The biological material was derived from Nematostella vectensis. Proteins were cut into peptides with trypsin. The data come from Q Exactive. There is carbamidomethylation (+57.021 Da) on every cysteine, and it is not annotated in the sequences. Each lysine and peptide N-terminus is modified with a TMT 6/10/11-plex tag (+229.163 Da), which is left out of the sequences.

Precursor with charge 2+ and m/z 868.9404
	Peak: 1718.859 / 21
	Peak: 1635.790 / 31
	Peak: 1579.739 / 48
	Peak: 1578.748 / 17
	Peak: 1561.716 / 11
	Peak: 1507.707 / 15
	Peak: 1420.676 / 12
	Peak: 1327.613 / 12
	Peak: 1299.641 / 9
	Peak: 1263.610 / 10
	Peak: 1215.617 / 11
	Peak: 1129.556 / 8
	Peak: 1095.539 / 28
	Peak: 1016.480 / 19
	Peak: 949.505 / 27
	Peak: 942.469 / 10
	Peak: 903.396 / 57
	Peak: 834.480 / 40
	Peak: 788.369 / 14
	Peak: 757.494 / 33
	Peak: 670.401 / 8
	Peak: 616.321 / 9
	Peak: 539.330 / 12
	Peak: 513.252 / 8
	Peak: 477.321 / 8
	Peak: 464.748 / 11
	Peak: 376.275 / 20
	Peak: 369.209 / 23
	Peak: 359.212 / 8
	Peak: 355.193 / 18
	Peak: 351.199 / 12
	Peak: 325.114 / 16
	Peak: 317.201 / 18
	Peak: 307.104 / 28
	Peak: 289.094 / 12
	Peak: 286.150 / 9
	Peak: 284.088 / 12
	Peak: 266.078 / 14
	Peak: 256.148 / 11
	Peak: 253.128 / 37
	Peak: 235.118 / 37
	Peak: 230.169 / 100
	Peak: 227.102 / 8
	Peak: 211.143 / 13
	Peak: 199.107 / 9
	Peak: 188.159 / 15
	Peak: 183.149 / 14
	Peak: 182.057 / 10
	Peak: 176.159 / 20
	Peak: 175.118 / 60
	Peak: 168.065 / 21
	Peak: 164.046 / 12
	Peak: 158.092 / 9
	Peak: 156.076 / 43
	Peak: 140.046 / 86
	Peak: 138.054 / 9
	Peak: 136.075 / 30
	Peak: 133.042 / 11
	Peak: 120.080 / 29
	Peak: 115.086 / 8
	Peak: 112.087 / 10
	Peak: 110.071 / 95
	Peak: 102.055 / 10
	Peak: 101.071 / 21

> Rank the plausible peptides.
SGGGQGDDILSAFQR
Assignment confidence: 99%

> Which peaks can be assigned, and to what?
101.07 is imm. Q; 112.09 is imm. R-NH3; 120.08 is imm. F; 158.09 is y1-NH3; 175.12 is y1; 230.17 is cleaved tag; 286.15 is y2-NH3; 317.20 is b1; 616.32 is b5; 788.37 is b7; 834.48 is y7; 903.40 is b8; 949.51 is y8; 1016.48 is b9; 1129.56 is b10; 1420.68 is y14

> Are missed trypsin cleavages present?
The peptide contains none.

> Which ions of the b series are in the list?
b1, b5, b7, b8, b9 and b10.

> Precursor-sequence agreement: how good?
Calculation gives m/z 868.9419, hence an error of -1.7 ppm.

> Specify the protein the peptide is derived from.
Diacylglycerol kinase (NEMVEDRAFT_v1g172662, A7SNX6), residues 548 to 562.